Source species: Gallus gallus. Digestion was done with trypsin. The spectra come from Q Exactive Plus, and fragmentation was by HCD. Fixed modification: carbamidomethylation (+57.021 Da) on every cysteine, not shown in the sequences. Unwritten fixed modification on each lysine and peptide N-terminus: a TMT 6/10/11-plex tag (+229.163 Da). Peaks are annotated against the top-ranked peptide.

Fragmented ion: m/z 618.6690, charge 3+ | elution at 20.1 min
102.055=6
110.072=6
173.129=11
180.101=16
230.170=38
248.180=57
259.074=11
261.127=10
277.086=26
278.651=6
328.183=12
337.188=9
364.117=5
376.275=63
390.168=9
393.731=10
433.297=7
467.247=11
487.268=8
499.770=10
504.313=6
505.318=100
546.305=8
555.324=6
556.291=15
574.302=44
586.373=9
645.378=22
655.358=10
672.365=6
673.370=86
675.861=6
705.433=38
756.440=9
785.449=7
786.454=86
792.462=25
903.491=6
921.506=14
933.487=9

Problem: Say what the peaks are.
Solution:
  376.275 y(1) +K
  505.318 y(2) +E
  705.433 y(4) +SI
  792.462 y(5) +S
  921.506 y(6) +E
  487.268 b(2) +EQ
  574.302 b(3) +S
  673.370 b(4) +V
  786.454 b(5) +L
  933.487 b(6) +M(ox)
  903.491 y(6)-H2O
  556.291 b(3)-H2O
  655.358 b(4)-H2O
  546.305 a(3)
  645.378 a(4)
  259.074 int. M(ox)E-H2O
  261.127 int. LM(ox)
  277.086 int. M(ox)E
  364.117 int. M(ox)ES
  390.168 int. LM(ox)E
  102.055 E immonium
  230.170 cleaved tag

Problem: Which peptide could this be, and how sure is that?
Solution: {"EQSVLM(ox)ESSIEK": "99%"}

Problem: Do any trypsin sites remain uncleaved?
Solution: No, none.